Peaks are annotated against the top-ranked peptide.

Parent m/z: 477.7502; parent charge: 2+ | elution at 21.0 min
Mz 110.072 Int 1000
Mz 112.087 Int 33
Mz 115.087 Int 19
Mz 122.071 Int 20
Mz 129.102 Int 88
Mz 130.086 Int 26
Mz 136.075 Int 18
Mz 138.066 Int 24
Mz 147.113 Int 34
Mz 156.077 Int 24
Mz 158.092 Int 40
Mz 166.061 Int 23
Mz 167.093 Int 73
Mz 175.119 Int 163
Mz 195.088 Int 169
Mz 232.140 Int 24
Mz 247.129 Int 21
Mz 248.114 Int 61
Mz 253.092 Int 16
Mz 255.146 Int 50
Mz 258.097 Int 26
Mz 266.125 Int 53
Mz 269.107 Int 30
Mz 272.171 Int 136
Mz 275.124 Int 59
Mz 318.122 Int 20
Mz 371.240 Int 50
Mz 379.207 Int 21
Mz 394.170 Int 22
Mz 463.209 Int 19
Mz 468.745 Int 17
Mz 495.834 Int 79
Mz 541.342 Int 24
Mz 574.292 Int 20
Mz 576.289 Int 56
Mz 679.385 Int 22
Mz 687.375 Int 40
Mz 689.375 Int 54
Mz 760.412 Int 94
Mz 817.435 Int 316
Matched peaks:
110.07: imm. H
112.09: imm. R-NH3
158.09: y1-NH3
167.09: a2
175.12: y1
195.09: b2
248.11: b3-H2O
266.13: b3
318.12: y2-NH3
379.21: b4
463.21: y3
468.75: parent-H2O 2+
576.29: y4
689.38: y5
760.41: y6
817.44: y7
Leading candidate: HGALLQC[+57.0215]R
Est. probability: 99%
Calculated monoisotopic mass: 953.4865 Da
Error: -0.7 ppm
Explained intensity: 71%
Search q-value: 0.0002
Observed mass: 953.486 Da

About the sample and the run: Cleaved with trypsin. MS2 spectra: HCD, acquired on Q Exactive HF.